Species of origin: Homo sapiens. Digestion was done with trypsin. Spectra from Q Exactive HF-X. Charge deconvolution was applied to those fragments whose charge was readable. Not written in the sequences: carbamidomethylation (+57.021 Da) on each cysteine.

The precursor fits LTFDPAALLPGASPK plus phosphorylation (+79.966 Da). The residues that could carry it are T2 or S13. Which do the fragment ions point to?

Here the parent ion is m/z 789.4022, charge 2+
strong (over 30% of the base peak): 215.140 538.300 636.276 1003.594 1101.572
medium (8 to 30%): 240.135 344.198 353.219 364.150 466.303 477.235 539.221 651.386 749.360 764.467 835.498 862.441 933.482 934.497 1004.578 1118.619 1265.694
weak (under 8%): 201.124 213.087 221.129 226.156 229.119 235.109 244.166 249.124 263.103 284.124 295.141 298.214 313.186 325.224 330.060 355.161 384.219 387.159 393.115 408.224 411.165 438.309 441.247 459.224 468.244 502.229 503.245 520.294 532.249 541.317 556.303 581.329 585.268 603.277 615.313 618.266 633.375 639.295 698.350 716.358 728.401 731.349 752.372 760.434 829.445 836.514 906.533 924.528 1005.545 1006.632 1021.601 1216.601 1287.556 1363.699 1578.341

b2 at 215.140, y6 at 636.276 and y11 at 1101.572: consistent with S13, not with T2. site: S13 | peptide: LTFDPAALLPGAS[Phospho]PK.

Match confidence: 99%
Identified fragments:
y2: 244.166
y3: 411.165
y5: 539.221
y6: 636.276
y7: 749.360
y8: 862.441
y9: 933.482
y11: 1101.572
y12: 1216.601
b2: 215.140
b4: 477.235
b7: 716.358
b8: 829.445
y2-18: 226.156
y3-98: 313.186
y5-98: 441.247
y6-98: 538.300
y6-18: 618.266
y7-98: 651.386
y7-18: 731.349
y8-98: 764.467
y9-98: 835.498
y10-98: 906.533
y11-98: 1003.594
y12-98: 1118.619
y13-98: 1265.694
b3-18: 344.198
b4-18: 459.224
b7-18: 698.350
b9-18: 924.528
internal DP: 213.087
internal TF-28: 221.129
internal FD-28: 235.109
internal PAA: 240.135
internal TF: 249.124
internal FD: 263.103
internal DPA: 284.124
internal ALL: 298.214
internal PAAL: 353.219
internal DPAA: 355.161
internal TFD: 364.150
internal PGAS[Phospho]: 393.115
internal PAALL: 466.303